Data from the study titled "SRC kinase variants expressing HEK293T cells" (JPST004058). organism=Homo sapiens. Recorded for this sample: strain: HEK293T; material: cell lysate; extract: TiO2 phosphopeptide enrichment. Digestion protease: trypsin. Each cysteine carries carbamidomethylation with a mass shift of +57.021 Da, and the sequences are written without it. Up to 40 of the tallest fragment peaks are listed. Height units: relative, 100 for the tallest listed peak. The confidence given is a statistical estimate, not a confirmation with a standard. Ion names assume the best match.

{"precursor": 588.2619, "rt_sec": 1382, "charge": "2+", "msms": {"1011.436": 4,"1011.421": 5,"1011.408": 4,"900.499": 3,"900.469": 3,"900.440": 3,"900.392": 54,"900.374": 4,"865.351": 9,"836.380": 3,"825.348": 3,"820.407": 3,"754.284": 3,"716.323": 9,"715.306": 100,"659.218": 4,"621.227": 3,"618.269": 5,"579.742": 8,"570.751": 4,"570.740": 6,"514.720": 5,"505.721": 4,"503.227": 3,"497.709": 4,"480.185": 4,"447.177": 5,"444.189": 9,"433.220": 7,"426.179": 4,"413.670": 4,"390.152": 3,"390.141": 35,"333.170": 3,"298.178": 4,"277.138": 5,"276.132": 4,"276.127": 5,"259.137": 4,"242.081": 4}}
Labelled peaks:
| m/z | ion |
|---|---|
| 390.141 | y2 +Y(ph)K |
| 503.227 | y3 +I |
| 715.306 | y5 +PD |
| 900.392 | y7 +GQ |
| 514.720 | y8^2+ +Q |
| 276.132 | b2 +FQ |
| 825.348 | y6-H2O |
| 413.670 | y6-NH3^2+ |
| 1011.421 | y8-NH3 |
| 505.721 | y8-H2O^2+ |
| 444.189 | b4-NH3 |
| 1011.408 | b8-H2O |
| 579.742 | parent-NH3^2+ |
Proposed sequence: FQGQPDIY(ph)K, probability 0.99
Mods: phosphorylation on Y8
Chemical formula: C51H75N12O18P
Calculated monoisotopic mass: 1174.5060 Da
Share of listed intensity explained: 67%
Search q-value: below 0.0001
Protein: Paired amphipathic helix protein Sin3a (SIN3A, Q96ST3)
Measured neutral mass: 1174.509 Da
Order not shown by the fragments: G3-Q4, P5-D6, Y8-K9